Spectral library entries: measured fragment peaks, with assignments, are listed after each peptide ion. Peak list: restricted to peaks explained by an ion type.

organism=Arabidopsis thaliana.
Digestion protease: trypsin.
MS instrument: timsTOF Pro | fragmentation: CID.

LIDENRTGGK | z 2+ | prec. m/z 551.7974
342.21	10	b3
362.21	4	y4
381.20	4	y7^2
486.74	2	y9-NH3^2
518.31	5	y5
632.36	18	y6
723.40	1	b6-H2O
761.40	12	y7
858.42	9	y8-H2O
859.41	10	y8-NH3
876.43	92	y8
956.49	3	b9
971.51	5	y9-H2O
989.52	43	y9
1102.60	100	parent
Reliability: confident, 99%

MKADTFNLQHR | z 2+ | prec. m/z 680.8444
331.19	5	b3
440.24	3	y3
446.21	6	b4
458.26	2	y7^2
503.27	2	internal FNLQ
547.26	3	b5
551.28	10	y9^2
553.33	5	y4
615.34	10	y10^2
667.37	10	y5
671.84	7	parent-H2O^2
694.33	2	b6
814.44	14	y6
1030.52	3	y8
1031.49	2	b9-H2O
1083.54	2	y9-H2O
1101.56	17	y9
1360.70	100	parent
Reliability: confident, 99%